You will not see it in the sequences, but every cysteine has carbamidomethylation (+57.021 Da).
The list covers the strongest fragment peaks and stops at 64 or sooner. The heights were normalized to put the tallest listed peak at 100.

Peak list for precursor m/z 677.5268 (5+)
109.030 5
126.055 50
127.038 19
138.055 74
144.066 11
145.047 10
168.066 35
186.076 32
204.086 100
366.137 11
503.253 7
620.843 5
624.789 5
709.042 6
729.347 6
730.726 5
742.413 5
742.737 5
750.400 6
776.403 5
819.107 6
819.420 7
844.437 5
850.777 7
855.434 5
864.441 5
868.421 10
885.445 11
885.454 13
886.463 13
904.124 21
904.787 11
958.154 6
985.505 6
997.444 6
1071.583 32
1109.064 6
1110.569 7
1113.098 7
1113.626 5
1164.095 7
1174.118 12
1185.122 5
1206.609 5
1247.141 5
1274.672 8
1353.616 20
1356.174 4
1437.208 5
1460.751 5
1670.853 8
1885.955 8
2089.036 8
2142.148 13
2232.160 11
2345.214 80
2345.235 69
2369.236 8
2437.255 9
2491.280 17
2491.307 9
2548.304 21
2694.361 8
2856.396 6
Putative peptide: KKN(+1241.45)TSTELIIEPERPSSGR (0.90)
Error: -0.3 ppm; Stretches of unproven order: S5-L8, I9-E11, P12-E13, P15-R19
Marked peaks: 138.055 HexNAc fragment, 144.066 HexNAc fragment, 168.066 HexNAc-2H2O, 186.076 HexNAc-H2O, 204.086 HexNAc, 366.137 HexHexNAc, 503.253 y5, 620.843 y11++, 742.413 b13++, 868.421 y8-NH3, 885.454 y8, 886.463 y16++, 904.124 Y3+++, 958.154 Y4+++, 1071.583 Y0++, 1110.569 y10-NH3, 1274.672 Y2++, 1670.853 y15, 1885.955 y17, 2142.148 Y0, 2345.235 Y1, 2491.280 Y1+Fuc, 2548.304 Y2, 2694.361 Y2+Fuc

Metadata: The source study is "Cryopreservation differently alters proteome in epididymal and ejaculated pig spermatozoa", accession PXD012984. Taxonomy: Sus scrofa domesticus. Sample conditions: material: spermatozoa. The proteins were cleaved with trypsin. Instrument of acquisition: TripleTOF 5600.